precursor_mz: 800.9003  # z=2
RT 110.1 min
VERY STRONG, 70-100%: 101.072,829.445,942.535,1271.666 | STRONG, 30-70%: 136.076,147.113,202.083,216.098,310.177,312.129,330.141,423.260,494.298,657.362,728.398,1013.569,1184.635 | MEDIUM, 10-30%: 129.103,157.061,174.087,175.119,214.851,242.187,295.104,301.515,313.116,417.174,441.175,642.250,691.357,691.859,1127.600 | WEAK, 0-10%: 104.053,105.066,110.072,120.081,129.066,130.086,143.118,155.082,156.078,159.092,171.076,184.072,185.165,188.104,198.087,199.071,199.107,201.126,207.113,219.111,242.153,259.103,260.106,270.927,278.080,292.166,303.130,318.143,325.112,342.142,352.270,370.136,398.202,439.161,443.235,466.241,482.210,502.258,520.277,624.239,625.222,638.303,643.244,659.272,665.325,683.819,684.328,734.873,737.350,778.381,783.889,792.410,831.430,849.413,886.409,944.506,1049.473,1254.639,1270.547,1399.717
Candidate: NSQSGNALTAYALYK
Confidence in the match: high
Modified residues: none
Share of listed intensity explained: 74%
Backbone bonds with an ion: 13 of 14
Taxon: Gallus gallus
Observed mass: 1599.786 Da
Marked peaks: 101.072 [immonium Q]; 129.103 [y1-H2O]; 130.086 [y1-NH3]; 136.076 [immonium Y]; 147.113 [y1]; 174.087 [a2]; 184.072 [b2-H2O]; 188.104 [SQ-CO internal]; 198.087 [SQ-H2O internal]; 202.083 [b2]; 216.098 [SQ internal]; 259.103 [SGN internal]; 292.166 [y2-H2O]; 303.130 [SQS internal]; 310.177 [y2]; 312.129 [b3-H2O]; 313.116 [b3-NH3]; 330.141 [b3]; 417.174 [b4]; 423.260 [y3]; 494.298 [y4]; 642.250 [b7-NH3]; 657.362 [y5]; 659.272 [b7]; 691.357 [y13-H2O^2+]; 691.859 [y13-NH3^2+]; 728.398 [y6]; 734.873 [y14-H2O^2+]; 829.445 [y7]; 942.535 [y8]; 1013.569 [y9]; 1127.600 [y10]; 1184.635 [y11]; 1254.639 [y12-NH3]; 1271.666 [y12]; 1399.717 [y13]

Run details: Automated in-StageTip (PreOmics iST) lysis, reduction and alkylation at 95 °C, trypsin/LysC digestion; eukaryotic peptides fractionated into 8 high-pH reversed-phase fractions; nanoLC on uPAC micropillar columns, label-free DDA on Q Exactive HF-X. Conditions of this sample: organism: Gallus gallus; fraction: high-pH fraction 7. Enzyme used for proteolysis: trypsin. Fragmented by HCD.